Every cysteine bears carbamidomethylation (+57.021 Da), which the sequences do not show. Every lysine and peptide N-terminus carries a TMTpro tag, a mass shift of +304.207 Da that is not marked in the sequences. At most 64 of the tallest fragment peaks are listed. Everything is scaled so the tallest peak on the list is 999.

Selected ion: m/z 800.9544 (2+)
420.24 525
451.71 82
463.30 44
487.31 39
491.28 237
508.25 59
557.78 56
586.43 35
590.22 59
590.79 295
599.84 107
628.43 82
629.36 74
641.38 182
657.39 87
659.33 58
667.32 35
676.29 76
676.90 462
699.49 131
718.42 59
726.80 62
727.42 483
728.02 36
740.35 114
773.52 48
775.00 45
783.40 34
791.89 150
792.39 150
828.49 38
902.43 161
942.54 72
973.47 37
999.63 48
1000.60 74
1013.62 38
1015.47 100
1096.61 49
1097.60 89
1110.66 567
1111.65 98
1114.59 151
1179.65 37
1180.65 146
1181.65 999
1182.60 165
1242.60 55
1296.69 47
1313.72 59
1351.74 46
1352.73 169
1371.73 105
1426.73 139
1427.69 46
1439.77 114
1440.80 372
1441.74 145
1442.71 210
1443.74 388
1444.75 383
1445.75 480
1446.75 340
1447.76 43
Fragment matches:
  1181.65 y11
  1110.66 y10
  420.24 b1
  491.28 b2
  641.38 b4-H2O
  1182.60 y11 M+1
  902.43 b6
  1114.59 b8
  791.89 parent-H2O^2+
  1426.73 b11
  699.49 y6
  1015.47 b7
  1111.65 y10 M+1
  1097.60 b8-NH3
  942.54 y8
  1313.72 b10
  659.33 b4
  1242.60 b9
  1096.61 b8-H2O
  773.52 b5
  1296.69 b10-NH3
  1427.69 b11 M+1
  463.30 a2
  487.31 y4
  828.49 y7
  1013.62 y9
  586.43 y5
Peptide call: DAPANELVQAIR
Confidence: 99%
Mods: only the fixed ones; Precursor mass error: +2.3 ppm; Share of listed intensity explained: 44%; Cleavages seen: 11 of 11

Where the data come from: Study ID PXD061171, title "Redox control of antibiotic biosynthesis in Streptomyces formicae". Organism of origin: Streptomyces formicae. Experimental condition: material: whole-cell biomass; medium: SFM agar; time: 5 days growth. The proteins were cleaved with trypsin. How were the spectra acquired? On Orbitrap Eclipse, using CID. MS2 resolution: low (0.5 m/z tolerance).